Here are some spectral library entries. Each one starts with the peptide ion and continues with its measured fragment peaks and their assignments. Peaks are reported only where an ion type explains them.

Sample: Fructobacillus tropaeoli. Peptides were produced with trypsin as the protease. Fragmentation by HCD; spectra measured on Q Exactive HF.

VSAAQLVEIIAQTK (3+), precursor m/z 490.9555
72.0813, Intensität 100 <imm. V>
84.0448, Intensität 9 <imm. E-H2O>
84.0810, Intensität 6 <imm. K-NH3>
86.0968, Intensität 83 <imm. L/I>
101.0710, Intensität 8 <imm. Q>
102.0552, Intensität 11 <imm. E>
129.1023, Intensität 7 <y1-H2O>
130.0864, Intensität 4 <y1-NH3>
147.1128, Intensität 3 <y1>
159.0758, Intensität 3 <int SA>
159.1126, Intensität 5 <a2>
187.1055, Intensität 4 <b2>
200.1017, Intensität 9 <int AQ>
213.1590, Intensität 2 <int LV>
215.1387, Intensität 3 <int EI-CO>
229.1174, Intensität 4 <int VE>
230.1125, Intensität 4 <int QT>
230.1497, Intensität 3 <a3>
240.1344, Intensität 2 <b3-H2O>
243.1331, Intensität 3 <int EI>
248.1597, Intensität 11 <y2>
258.1428, Intensität 2 <b3>
271.1382, Intensität 4 <int AAQ>
313.1876, Intensität 3 <int AQL>
329.1805, Intensität 3 <b4>
359.1900, Intensität 6 <y3-NH3>
376.2185, Intensität 4 <y3>
429.2402, Intensität 3 <y4-H2O>
440.2114, Intensität 3 <b5-NH3>
442.2704, Intensität 2 <y8-H2O(2+)>
447.2550, Intensität 22 <y4>
457.2387, Intensität 6 <b5>
552.3122, Intensität 2 <b6-H2O>
560.3417, Intensität 14 <y5>
570.3271, Intensität 8 <b6>
673.4226, Intensität 4 <y6>
802.4592, Intensität 4 <y7>
Est. probability: 99%

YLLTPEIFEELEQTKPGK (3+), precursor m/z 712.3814
70.0657, Intensität 15 <imm. P>
84.0447, Intensität 3 <imm. E-H2O>
84.0812, Intensität 3 <imm. K-NH3>
86.0969, Intensität 50 <imm. L/I>
101.0712, Intensität 2 <imm. Q>
102.0553, Intensität 6 <imm. E>
120.0809, Intensität 7 <imm. F>
129.1024, Intensität 10 <y1-H2O>
130.0860, Intensität 2 <y1-NH3>
136.0756, Intensität 100 <imm. Y>
147.1123, Intensität 3 <y1>
155.0815, Intensität 1 <int PG>
171.1127, Intensität 1 <int TP-CO>
187.1437, Intensität 7 <int LT-CO>
197.1279, Intensität 1 <int LT-H2O>
199.1075, Intensität 8 <int TP>
199.1803, Intensität 2 <int LL-CO>
204.1343, Intensität 5 <y2>
215.1388, Intensität 10 <int LT>
227.1023, Intensität 24 <int PE>
227.1744, Intensität 3 <int LL>
230.1496, Intensität 3 <int TK>
243.1340, Intensität 3 <int EI>
249.1595, Intensität 83 <a2>
261.1589, Intensität 2 <int IF>
277.1196, Intensität 2 <int FE>
277.1539, Intensität 43 <b2>
283.1764, Intensität 2 <y3-H2O>
301.1864, Intensität 39 <y3>
310.2109, Intensität 1 <int LLT-H2O>
312.1908, Intensität 2 <int LTP>
328.1504, Intensität 6 <int TPE>
328.2230, Intensität 2 <int LLT>
340.1859, Intensität 14 <int PEI>
358.2090, Intensität 1 <int QTK>
390.2401, Intensität 3 <b3>
406.1573, Intensität 1 <int FEE>
429.2818, Intensität 5 <y4>
441.2352, Intensität 4 <int LTPE>
487.2542, Intensität 3 <int PEIF>
491.2852, Intensität 1 <b4>
519.2426, Intensität 1 <int EIFE>
530.3282, Intensität 3 <y5>
616.2995, Intensität 1 <int PEIFE>
641.3604, Intensität 1 <y6-NH3>
658.3875, Intensität 2 <y6>
787.4283, Intensität 1 <y7>
Est. probability: 99%

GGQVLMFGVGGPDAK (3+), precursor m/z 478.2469
70.0658, Intensität 13 <imm. P>
72.0815, Intensität 100 <imm. V>
84.0450, Intensität 9 <imm. Q-NH3>
84.0816, Intensität 4 <imm. K-NH3>
86.0970, Intensität 28 <imm. L/I>
87.0559, Intensität 9 <a2>
101.0714, Intensität 23 <imm. Q>
104.0533, Intensität 23 <imm. M>
115.0506, Intensität 12 <b2>
120.0811, Intensität 95 <imm. F>
129.1024, Intensität 26 <y1-H2O>
147.1134, Intensität 6 <y1>
157.0973, Intensität 4 <int GV>
177.1029, Intensität 3 <int FG-CO>
185.1649, Intensität 12 <int VL-CO>
186.0874, Intensität 3 <int GQ>
200.1398, Intensität 4 <y2-H2O>
205.0973, Intensität 4 <int FG>
213.0860, Intensität 8 <int PD>
213.1604, Intensität 11 <int VL>
215.1141, Intensität 2 <a3>
217.1372, Intensität 7 <int LM-CO>
218.1507, Intensität 21 <y2>
228.1347, Intensität 2 <int QV>
243.1092, Intensität 20 <b3>
245.1329, Intensität 3 <int LM>
251.1222, Intensität 6 <int MF-CO>
270.1090, Intensität 6 <int GPD>
279.1167, Intensität 3 <int MF>
284.1235, Intensität 3 <int PDA>
311.1703, Intensität 3 <int VGGP>
314.1845, Intensität 3 <a4>
327.1291, Intensität 5 <int GGPD>
333.1783, Intensität 3 <y3>
336.1384, Intensität 3 <int MFG>
341.1449, Intensität 2 <int GPDA>
342.1802, Intensität 8 <b4>
412.2201, Intensität 2 <y4-H2O>
427.2654, Intensität 2 <a5>
430.2298, Intensität 13 <y4>
438.2342, Intensität 3 <b5-NH3>
455.2609, Intensität 4 <b5>
487.2524, Intensität 6 <y5>
544.2698, Intensität 38 <y6>
586.2999, Intensität 2 <b6>
643.3387, Intensität 5 <y7>
700.3622, Intensität 9 <y8>
847.4395, Intensität 2 <y9>
Est. probability: 99%

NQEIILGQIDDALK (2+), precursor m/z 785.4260
84.0449, Intensität 17 <imm. E-H2O>
84.0812, Intensität 14 <imm. K-NH3>
86.0969, Intensität 98 <imm. L/I>
87.0559, Intensität 19 <a1>
101.0711, Intensität 23 <imm. Q>
102.0556, Intensität 11 <imm. E>
129.1020, Intensität 18 <y1-H2O>
130.0864, Intensität 12 <y1-NH3>
147.1128, Intensität 23 <y1>
157.1338, Intensität 30 <int AL-CO>
185.1274, Intensität 15 <int AL>
186.0863, Intensität 6 <int GQ>
201.1239, Intensität 10 <int ID-CO>
226.0814, Intensität 35 <b2-NH3>
229.1187, Intensität 8 <int ID>
243.1084, Intensität 100 <b2>
300.1552, Intensität 53 <int DAL>
302.0978, Intensität 8 <int DDA>
331.2328, Intensität 13 <y3>
355.1245, Intensität 24 <b3-NH3>
372.1500, Intensität 99 <b3>
468.2094, Intensität 13 <b4-NH3>
485.2333, Intensität 40 <b4>
561.2866, Intensität 9 <y5>
598.3214, Intensität 10 <b5>
Est. probability: 99%

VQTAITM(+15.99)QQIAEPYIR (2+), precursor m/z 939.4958
70.0656, Intensität 9 <imm. P>
72.0813, Intensität 96 <imm. V>
74.0605, Intensität 9 <imm. T>
84.0450, Intensität 5 <imm. E-H2O>
86.0968, Intensität 48 <imm. L/I>
101.0709, Intensität 10 <imm. Q>
136.0757, Intensität 9 <imm. Y>
173.0917, Intensität 19 <int TA>
175.1188, Intensität 31 <y1>
187.1439, Intensität 36 <int IT-CO>
200.1378, Intensität 7 <a2>
201.0869, Intensität 5 <int AE>
211.1074, Intensität 21 <b2-NH3>
212.1044, Intensität 6 <int QT-H2O>
215.1385, Intensität 34 <int IT>
228.1336, Intensität 81 <b2>
230.1131, Intensität 11 <int QT>
261.1212, Intensität 3 <int PY>
268.1653, Intensität 6 <int TAI-H2O>
271.1778, Intensität 4 <y2-NH3>
286.1744, Intensität 16 <int TAI>
288.2010, Intensität 10 <y2>
311.1707, Intensität 24 <b3-H2O>
329.1805, Intensität 26 <b3>
382.2070, Intensität 54 <b4-H2O>
400.2173, Intensität 31 <b4>
404.1613, Intensität 5 <int M(+15.99)QQ>
414.2318, Intensität 10 <int QTAI>
495.2901, Intensität 5 <b5-H2O>
505.2035, Intensität 5 <int TM(+15.99)QQ>
513.3045, Intensität 5 <b5>
548.3173, Intensität 100 <y4>
677.3595, Intensität 16 <y5>
748.3918, Intensität 21 <y6>
861.4796, Intensität 4 <y7>
Est. probability: 99%